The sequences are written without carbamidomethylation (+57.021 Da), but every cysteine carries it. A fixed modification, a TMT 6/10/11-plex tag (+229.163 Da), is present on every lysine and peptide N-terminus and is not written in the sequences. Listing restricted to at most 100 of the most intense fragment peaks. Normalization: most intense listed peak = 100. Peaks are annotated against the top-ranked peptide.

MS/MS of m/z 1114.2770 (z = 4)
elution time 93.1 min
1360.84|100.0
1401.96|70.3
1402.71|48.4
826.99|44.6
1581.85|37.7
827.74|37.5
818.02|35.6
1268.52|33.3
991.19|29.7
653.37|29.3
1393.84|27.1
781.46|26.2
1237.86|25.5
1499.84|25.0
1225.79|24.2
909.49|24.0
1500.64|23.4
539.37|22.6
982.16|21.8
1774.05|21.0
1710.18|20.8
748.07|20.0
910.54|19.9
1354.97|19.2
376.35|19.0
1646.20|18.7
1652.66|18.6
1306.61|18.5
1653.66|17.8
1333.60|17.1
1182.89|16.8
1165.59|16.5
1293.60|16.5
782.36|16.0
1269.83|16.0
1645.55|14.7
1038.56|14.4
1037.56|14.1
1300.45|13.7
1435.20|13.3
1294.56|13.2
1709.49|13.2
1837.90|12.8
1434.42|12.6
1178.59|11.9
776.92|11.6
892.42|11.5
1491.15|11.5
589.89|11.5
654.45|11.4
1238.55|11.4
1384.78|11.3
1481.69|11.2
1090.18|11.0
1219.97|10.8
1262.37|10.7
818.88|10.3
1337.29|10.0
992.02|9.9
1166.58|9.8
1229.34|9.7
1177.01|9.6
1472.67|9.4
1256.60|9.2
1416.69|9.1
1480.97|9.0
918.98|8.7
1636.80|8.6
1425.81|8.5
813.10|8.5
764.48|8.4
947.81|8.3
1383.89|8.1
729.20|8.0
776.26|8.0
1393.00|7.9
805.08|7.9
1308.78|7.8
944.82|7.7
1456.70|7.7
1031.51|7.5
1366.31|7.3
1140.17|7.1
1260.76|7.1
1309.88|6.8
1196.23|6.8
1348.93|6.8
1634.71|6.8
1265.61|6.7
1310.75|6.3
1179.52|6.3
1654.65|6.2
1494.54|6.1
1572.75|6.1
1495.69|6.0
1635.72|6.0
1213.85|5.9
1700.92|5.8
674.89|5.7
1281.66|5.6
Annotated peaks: 376.35 = y1, 539.37 = y2, 589.89 = b8++, 653.37 = y3, 654.45 = y3 iso1, 748.07 = b11++, 781.46 = y4, 782.36 = y4 iso1, 818.02 = b13-H2O++, 826.99 = b13++, 909.49 = y5, 918.98 = b15++, 982.16 = b17-H2O++, 991.19 = b17++, 1031.51 = b7, 1037.56 = y6, 1165.59 = y7, 1166.58 = y7 iso1, 1178.59 = b8, 1179.52 = b8 iso1, 1196.23 = b21-H2O++, 1237.86 = y18++, 1265.61 = b9, 1293.60 = y8, 1294.56 = y8 iso1, 1333.60 = b23++, 1383.89 = b24++, 1401.96 = y22++, 1434.42 = b25++, 1456.70 = y9, 1480.97 = y24++, 1494.54 = b11, 1495.69 = b11 iso1, 1499.84 = b26++, 1634.71 = b13-H2O, 1645.55 = b28++, 1652.66 = b13, 1653.66 = b13 iso1, 1709.49 = b29++
Peptide candidates:
* HDSYGNQFSTQGTPSGSPFPSQQTTMYQQQQQNYK [firm]
Modified residues: only the fixed ones
Formula: C187[13C]8H287N51[15N]2O65S
Theoretical neutral mass: 4453.0711 Da
Bond coverage: 19 of 34
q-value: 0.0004
Organism: Homo sapiens
Neutral mass: 4453.079 Da
Residues whose order the peaks leave open: H1-Q7, T10-Q11, G12-T13, P14-S15, G16-S17, P18-Q23

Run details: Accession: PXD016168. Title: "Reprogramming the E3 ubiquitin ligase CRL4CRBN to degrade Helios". Species of origin: Homo sapiens. The sample: run type: fraction series; strain: Jurkat; material: cells; health: T-cell acute lymphoblastic leukemia cell line; time: 4 hours; tmt channels: vehicle (DMSO) x3, ALV1 1 µM, ALV2 1 µM; fraction: 2. Proteolysis was carried out with trypsin. Mass spectrometer Orbitrap Fusion Lumos, fragmentation CID. Low-resolution MS/MS; allow 0.5 m/z on fragment masses.